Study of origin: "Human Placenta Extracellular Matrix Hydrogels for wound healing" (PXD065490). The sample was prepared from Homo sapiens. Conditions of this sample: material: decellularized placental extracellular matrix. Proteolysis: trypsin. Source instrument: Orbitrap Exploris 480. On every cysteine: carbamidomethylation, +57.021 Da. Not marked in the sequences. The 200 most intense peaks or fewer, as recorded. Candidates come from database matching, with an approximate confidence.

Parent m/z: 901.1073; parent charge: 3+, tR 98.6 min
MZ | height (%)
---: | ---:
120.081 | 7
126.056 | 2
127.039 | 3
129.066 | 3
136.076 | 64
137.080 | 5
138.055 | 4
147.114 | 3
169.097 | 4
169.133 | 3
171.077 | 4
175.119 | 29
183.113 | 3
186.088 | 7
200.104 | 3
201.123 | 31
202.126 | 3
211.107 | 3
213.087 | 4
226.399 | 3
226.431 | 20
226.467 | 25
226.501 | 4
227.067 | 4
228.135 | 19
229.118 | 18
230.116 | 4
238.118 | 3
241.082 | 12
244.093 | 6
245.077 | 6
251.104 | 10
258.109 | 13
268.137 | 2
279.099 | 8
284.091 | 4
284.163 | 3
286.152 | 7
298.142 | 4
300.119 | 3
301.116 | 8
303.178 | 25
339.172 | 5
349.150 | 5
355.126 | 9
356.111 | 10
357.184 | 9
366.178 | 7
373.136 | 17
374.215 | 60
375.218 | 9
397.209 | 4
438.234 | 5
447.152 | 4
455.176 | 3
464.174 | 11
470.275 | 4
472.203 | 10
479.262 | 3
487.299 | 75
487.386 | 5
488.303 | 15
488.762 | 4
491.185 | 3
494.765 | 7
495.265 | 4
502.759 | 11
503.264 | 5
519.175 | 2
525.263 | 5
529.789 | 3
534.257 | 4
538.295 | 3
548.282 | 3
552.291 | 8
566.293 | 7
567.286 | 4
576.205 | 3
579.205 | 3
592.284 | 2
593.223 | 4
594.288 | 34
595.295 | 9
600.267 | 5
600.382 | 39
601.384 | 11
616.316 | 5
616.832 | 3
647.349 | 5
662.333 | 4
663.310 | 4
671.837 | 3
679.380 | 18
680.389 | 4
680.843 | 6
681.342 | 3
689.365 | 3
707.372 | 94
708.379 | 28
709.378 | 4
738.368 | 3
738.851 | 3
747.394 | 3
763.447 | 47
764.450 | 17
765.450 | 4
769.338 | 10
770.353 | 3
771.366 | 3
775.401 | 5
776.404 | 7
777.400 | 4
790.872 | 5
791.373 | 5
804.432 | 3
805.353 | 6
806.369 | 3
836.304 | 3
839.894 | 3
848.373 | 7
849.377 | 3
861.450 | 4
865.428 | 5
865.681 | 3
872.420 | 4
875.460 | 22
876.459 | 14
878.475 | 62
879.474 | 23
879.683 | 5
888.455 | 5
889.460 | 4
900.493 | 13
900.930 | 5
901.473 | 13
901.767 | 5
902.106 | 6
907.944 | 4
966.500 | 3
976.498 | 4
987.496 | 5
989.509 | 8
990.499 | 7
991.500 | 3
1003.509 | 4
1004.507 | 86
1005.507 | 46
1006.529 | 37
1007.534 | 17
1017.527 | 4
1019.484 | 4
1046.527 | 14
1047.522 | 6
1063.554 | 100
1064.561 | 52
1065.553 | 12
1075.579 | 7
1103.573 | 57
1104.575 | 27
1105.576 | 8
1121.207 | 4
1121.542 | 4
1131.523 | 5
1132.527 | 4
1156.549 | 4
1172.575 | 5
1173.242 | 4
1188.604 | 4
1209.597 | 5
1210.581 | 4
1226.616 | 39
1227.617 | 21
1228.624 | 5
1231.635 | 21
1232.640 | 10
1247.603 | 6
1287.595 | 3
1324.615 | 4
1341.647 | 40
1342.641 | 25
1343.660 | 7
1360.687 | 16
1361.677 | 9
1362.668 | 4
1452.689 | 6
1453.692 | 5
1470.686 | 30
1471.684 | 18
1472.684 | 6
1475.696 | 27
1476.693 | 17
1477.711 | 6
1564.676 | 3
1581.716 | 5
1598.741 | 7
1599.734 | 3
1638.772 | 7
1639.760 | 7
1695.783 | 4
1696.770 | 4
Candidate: DILDHLPAEVQEDYGQDYILAQR [very strong]
Elemental formula: C119H181N31O41 | Precursor mass error: -1.1 ppm | Bonds covered: 19 of 22 | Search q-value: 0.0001 | Organism: Homo sapiens
Fragment assignments: [(1063.554, "y9"), (707.372, "b6"), (1004.507, "b9"), (487.299, "y4"), (136.076, "Imm-Y"), (878.475, "y7"), (374.215, "y3"), (1103.573, "b10"), (1064.561, "y9 13C"), (763.447, "y6"), (1005.507, "b9 13C"), (1341.647, "y11"), (600.382, "y5"), (1226.616, "y10"), (1006.529, "y8"), (594.288, "b5"), (201.123, "a2"), (1470.686, "y12"), (175.119, "y1"), (708.379, "b6 13C"), (1104.575, "b10 13C"), (1475.696, "b13"), (303.178, "y2"), (1342.641, "y11 13C"), (879.474, "y7 13C"), (875.460, "b8"), (1231.635, "b11"), (1227.617, "y10 13C"), (228.135, "internal-VQ"), (679.380, "a6"), (1471.684, "y12 13C"), (229.118, "b2"), (1476.693, "b13 13C"), (1007.534, "y8 13C"), (373.136, "internal-QED"), (764.450, "y6 13C"), (1360.687, "b12"), (488.303, "y4 13C"), (1046.527, "y9-NH3"), (876.459, "b8 13C"), (258.109, "internal-QE"), (464.174, "internal-DYGQ"), (502.759, "b9 2+"), (601.384, "y5 13C"), (251.104, "internal-DY-CO"), (472.203, "internal-VQED"), (1232.640, "b11 13C"), (357.184, "y3-NH3"), (375.218, "y3 13C"), (595.295, "b5 13C"), (355.126, "internal-QED-H2O"), (989.509, "y8-NH3"), (279.099, "internal-DY"), (1105.576, "b10 13C2"), (552.291, "b10 2+"), (301.116, "internal-GQD"), (494.765, "y8-H2O 2+"), (566.293, "a5"), (1075.579, "a10"), (186.088, "internal-GQ"), (1638.772, "b14"), (286.152, "y2-NH3"), (1598.741, "y13"), (366.178, "internal-LDH"), (245.077, "internal-ED"), (680.843, "b12 2+"), (1472.684, "y12 13C2"), (244.093, "internal-QD"), (1452.689, "y12-H2O"), (1047.522, "y9-NH3 13C"), (349.150, "internal-YGQ"), (503.264, "b9 2+ 13C"), (1209.597, "y10-NH3"), (438.234, "b8 2+"), (1228.624, "y10 13C2"), (1581.716, "y13-NH3"), (790.872, "y13-H2O 2+"), (525.263, "internal-PAEVQ"), (1453.692, "y12-H2O 13C"), (791.373, "y13-H2O 2+ 13C"), (616.316, "b11 2+"), (137.080, "Imm-Y 13C"), (709.378, "b6 13C2"), (1324.615, "y11-NH3"), (227.067, "internal-ED-H2O"), (680.389, "a6 13C"), (470.275, "y4-NH3"), (765.450, "y6 13C2"), (861.450, "y7-NH3"), (1695.783, "b15"), (298.142, "internal-PAE"), (495.265, "y8-H2O 2+ 13C"), (397.209, "internal-PAEV"), (169.097, "internal-PA"), (200.104, "internal-AQ"), (689.365, "b6-H2O"), (479.262, "internal-ILDH"), (804.432, "b7"), (681.342, "b12 2+ 13C"), (211.107, "b2-H2O"), (1599.734, "y13 13C"), (671.837, "b12-H2O 2+"), (202.126, "a2 13C")]